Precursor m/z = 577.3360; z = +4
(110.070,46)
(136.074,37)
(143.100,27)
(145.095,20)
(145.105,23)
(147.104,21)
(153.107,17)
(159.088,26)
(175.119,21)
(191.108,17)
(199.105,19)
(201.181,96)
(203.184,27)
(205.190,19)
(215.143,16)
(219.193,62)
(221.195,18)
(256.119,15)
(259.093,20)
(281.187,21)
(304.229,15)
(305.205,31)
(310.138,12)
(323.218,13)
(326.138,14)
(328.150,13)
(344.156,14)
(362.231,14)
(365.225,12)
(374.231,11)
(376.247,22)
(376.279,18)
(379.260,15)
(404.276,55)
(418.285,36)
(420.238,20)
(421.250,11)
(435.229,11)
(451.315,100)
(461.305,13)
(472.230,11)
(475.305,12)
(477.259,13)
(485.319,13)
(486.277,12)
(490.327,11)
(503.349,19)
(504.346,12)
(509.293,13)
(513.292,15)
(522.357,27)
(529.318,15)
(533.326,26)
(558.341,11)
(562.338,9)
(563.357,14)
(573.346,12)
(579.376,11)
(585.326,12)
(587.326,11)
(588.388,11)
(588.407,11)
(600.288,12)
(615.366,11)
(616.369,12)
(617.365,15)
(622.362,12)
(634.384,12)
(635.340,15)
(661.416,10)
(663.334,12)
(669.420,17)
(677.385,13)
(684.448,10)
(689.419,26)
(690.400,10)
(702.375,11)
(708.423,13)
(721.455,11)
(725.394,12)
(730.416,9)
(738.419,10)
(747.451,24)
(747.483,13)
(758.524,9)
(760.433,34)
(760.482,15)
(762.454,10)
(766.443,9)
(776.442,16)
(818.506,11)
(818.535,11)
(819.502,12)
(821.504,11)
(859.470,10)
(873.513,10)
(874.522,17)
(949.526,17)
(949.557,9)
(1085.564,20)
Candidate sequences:
1. [+304.2054]-VVEGAIPETTALLEQK[+304.2054] 90%
Theoretical neutral mass: 2305.3354 Da
Intensity explained: 15%
Backbone bonds with an ion: 7 of 15
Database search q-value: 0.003
Precursor neutral mass: 2305.315 Da
Peak annotations:
m/z 376.279: a1
m/z 404.276: b1
m/z 451.315: y1
m/z 503.349: b2
m/z 579.376: y2
m/z 661.416: a4
m/z 689.419: b4
m/z 690.400: y3-H2O
m/z 708.423: y3
m/z 821.504: y4

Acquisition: The sample was taken from Arachis hypogaea. Sample details: run type: fraction series; material: shell; extract: high-pH reversed-phase peptide fraction; itraq channels: mixed treatment conditions. Digest: trypsin. Instrument used: TripleTOF 5600.